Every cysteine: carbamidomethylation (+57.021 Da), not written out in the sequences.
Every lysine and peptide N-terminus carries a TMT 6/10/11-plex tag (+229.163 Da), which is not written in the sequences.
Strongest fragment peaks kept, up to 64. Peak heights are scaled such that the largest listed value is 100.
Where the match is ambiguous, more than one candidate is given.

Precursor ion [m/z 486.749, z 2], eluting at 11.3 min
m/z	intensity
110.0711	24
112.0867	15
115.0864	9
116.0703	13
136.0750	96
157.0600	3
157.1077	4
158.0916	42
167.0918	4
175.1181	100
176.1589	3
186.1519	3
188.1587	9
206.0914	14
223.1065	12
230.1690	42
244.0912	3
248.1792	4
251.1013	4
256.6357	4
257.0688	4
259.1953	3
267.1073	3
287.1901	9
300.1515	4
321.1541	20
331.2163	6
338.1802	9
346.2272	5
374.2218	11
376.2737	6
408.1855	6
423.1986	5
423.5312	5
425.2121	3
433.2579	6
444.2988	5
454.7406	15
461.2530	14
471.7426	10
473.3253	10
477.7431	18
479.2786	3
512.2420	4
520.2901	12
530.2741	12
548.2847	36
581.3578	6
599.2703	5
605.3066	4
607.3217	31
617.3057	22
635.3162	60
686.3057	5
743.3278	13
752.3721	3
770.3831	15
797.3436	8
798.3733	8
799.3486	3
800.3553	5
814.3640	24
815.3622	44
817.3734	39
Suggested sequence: GSSSSYR, confident, 99%
Elemental formula: C37[13C]4H66N11[15N]O15
Calculated monoisotopic mass: 971.4875 Da
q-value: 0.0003
Observed mass: 971.483 Da
Stretches of unproven order: none
Identified fragments:
| m/z | ion |
|---|---|
| 112.0867 | immonium R-NH3 |
| 136.0750 | immonium Y |
| 157.1077 | y1-H2O |
| 158.0916 | y1-NH3 |
| 175.1181 | y1 |
| 223.1065 | int. SY-CO |
| 230.1690 | whole tag |
| 251.1013 | int. SY |
| 259.1953 | a1 |
| 287.1901 | b1 |
| 321.1541 | y2-NH3 |
| 338.1802 | y2 |
| 346.2272 | a2 |
| 374.2218 | b2 |
| 408.1855 | y3-NH3 |
| 425.2121 | y3 |
| 433.2579 | a3 |
| 461.2530 | b3 |
| 477.7431 | precursor-H2O++ |
| 512.2420 | y4 |
| 520.2901 | a4 |
| 530.2741 | b4-H2O |
| 548.2847 | b4 |
| 599.2703 | y5 |
| 607.3217 | a5 |
| 617.3057 | b5-H2O |
| 635.3162 | b5 |
| 686.3057 | y6 |
| 770.3831 | a6 |
| 798.3733 | b6 |

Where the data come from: The material is from Mus musculus. Experimental condition: material: CD4+ T cell blasts; extract: streptavidin affinity purification; mixed: p110δ-AviTag vs control pull-down, unstimulated vs TCR-stimulated. The digestion used trypsin. Acquired on Q Exactive Plus with HCD.